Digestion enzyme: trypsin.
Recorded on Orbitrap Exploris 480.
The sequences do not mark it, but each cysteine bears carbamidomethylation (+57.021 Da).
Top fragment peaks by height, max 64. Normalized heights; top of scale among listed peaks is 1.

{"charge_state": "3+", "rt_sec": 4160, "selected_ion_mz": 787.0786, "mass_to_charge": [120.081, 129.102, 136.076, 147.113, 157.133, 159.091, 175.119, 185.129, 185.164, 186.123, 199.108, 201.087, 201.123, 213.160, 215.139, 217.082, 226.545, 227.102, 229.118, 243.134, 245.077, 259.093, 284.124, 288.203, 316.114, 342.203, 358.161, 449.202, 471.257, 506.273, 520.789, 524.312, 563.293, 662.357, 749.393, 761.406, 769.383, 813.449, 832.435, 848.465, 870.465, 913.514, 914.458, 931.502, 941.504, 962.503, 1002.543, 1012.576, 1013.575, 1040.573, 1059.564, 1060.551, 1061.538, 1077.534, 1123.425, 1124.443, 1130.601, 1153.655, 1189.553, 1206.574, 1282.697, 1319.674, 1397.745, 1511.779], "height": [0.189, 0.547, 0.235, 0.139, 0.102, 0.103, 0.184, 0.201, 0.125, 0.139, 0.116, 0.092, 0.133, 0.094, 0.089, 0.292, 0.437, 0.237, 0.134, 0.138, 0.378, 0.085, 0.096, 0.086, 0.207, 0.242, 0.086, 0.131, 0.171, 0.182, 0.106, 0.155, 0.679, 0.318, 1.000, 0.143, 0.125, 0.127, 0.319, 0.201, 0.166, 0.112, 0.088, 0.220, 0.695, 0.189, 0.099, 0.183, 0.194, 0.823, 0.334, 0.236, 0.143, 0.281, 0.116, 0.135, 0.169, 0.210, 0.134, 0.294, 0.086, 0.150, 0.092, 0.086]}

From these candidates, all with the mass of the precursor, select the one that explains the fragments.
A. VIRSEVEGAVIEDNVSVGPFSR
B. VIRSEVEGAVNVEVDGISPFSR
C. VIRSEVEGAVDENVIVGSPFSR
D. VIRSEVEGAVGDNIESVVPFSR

Answer: A
Match counts for b and y ions: 21 for A, 11 for B, 12 for C and 11 for D.

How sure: firm
Annotation:
  120.081 immonium F
  175.119 y1
  185.164 a2
  201.123 internal EV-CO
  213.160 b2
  215.139 internal IE-CO
  217.082 internal SE
  229.118 internal EV
  243.134 internal IE
  245.077 internal ED
  342.203 internal VIE
  358.161 internal EVE
  471.257 b9^2+
  506.273 y4
  520.789 b10^2+
  563.293 y5
  662.357 y6
  749.393 y7
  813.449 b7
  848.465 y8
  870.465 b8
  913.514 a9
  941.504 b9
  962.503 y9
  1012.576 a10
  1013.575 a10 isotope
  1040.573 b10
  1077.534 y10
  1153.655 b11
  1189.553 y11-NH3
  1206.574 y11
  1282.697 b12
  1319.674 y12
  1397.745 b13
  1511.779 b14